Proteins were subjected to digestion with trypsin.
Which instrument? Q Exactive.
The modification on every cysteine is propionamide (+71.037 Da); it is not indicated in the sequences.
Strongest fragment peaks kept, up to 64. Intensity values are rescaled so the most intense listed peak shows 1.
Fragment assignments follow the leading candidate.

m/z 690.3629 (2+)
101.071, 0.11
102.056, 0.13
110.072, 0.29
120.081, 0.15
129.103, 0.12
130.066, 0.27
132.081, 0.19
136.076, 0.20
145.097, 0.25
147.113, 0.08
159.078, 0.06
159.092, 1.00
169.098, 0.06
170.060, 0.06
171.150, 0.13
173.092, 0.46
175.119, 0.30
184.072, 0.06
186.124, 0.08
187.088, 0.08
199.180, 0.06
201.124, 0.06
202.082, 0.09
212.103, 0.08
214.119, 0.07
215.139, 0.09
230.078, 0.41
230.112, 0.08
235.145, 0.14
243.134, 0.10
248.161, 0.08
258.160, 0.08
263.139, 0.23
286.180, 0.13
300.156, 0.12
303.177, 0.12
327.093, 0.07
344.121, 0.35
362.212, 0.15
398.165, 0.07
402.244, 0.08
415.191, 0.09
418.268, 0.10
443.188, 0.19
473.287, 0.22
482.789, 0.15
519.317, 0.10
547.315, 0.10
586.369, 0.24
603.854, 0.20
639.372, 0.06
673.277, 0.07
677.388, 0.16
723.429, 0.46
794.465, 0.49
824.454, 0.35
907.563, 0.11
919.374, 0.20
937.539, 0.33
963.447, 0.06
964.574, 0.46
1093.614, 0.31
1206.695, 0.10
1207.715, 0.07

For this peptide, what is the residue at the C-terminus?
K = lysine.

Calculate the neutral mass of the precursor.
M = (m/z − 1.00728) × 2 = 1378.711 Da.

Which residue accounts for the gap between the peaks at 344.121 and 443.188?
The interval measures 99.067 and matches valine (V), residue mass 99.068.

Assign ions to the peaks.
147.113 is y(1) | 248.161 is y(2) | 418.268 is y(4) | 519.317 is y(5) | 677.388 is y(7) | 824.454 is y(8) | 937.539 is y(9) | 230.078 is b(2) | 344.121 is b(3) | 443.188 is b(4) | 129.103 is y(1)-H2O | 327.093 is b(3)-NH3 | 202.082 is a(2) | 212.103 is internal-ATG-H2O | 230.112 is internal-ATG | 120.081 is immonium F

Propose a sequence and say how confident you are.
* NDNVIFSATGITK - confident, 99%
Probably mixed in: TALEGLAHLAVQR, charge 2, m/z 689.90; its peaks: 173.092 is b(2) | 175.119 is y(1) | 303.177 is y(2) | 402.244 is y(3) | 473.287 is y(4) | 586.369 is y(5) | 723.429 is y(6) | 794.465 is y(7) | 964.574 is y(9) | 1093.614 is y(10) | 1206.695 is y(11)